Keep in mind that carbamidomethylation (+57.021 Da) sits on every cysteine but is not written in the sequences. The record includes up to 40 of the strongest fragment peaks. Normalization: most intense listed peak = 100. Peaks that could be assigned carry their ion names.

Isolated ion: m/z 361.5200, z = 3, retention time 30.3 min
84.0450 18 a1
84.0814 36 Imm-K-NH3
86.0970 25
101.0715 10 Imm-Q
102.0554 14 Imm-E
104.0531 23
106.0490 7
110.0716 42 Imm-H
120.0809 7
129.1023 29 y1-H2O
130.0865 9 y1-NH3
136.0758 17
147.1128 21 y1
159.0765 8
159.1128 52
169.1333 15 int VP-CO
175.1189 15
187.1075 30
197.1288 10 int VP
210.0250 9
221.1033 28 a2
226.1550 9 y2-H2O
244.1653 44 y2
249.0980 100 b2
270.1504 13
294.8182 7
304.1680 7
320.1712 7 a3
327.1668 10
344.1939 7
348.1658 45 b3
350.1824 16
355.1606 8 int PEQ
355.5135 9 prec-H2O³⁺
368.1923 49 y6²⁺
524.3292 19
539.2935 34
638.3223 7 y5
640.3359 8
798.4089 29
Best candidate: [-17.0265]-QHVPEQHPK
Confidence: almost certain
Modifications: cyclisation to pyroglutamate on the N-terminus
Formula: C48H71N15O14
Intensity explained: 60%
Cleavages seen: 5 of 8
Protein match: Protein unc-45 homolog A (UNC45A, Q9H3U1)
Position in protein: 618-626
Protein's organism: Homo sapiens
Observed mass: 1081.538 Da
Residues the ladder does not order: Q1-H2, E5-H7

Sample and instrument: Derived from Homo sapiens. The sample: material: glioblastoma cell line cells. Precursor fragmentation: HCD.